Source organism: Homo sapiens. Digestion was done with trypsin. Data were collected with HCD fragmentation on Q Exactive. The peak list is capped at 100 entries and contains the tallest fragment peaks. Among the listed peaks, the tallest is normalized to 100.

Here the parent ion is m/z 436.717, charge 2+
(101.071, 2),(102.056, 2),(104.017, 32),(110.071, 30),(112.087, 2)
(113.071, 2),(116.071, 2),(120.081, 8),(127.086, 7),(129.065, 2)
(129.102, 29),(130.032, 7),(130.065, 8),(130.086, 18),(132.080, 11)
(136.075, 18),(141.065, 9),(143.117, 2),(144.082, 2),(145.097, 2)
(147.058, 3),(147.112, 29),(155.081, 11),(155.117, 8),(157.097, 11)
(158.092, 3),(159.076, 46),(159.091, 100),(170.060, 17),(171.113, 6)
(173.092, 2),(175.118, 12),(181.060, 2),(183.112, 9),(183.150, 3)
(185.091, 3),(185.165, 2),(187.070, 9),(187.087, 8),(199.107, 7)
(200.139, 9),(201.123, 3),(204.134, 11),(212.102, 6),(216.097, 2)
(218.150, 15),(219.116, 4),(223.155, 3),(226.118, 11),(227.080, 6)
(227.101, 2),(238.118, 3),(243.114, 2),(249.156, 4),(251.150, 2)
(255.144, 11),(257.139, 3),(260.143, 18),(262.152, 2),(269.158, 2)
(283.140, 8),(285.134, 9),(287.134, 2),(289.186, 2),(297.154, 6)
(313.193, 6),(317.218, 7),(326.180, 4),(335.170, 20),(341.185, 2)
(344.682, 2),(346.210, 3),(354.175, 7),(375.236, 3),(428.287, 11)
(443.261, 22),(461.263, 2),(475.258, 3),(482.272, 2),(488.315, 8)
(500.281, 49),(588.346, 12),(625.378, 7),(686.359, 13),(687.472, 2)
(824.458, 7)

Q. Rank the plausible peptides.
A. DAWGPGAAK
Probability: 99%
Other candidates: none

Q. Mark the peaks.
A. {"129.10": "y1-18", "130.09": "y1-17", "147.11": "y1", "159.08": "a2", "159.09": "imm(W)", "187.07": "b2", "200.14": "y2-18", "201.12": "y2-17", "212.10": "internal GPG", "218.15": "y2", "226.12": "internal PGA", "283.14": "internal GPGA", "289.19": "y3", "297.15": "internal PGAA", "335.17": "y7-17(2+)", "346.21": "y4", "443.26": "y5", "500.28": "y6", "686.36": "y7"}

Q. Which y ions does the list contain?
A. y1, y2, y3, y4, y5, y6 and y7.

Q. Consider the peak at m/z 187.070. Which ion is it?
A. The ion b2 gives the peak at m/z 187.070; it corresponds to the first 2 residues (DA), charge 1+.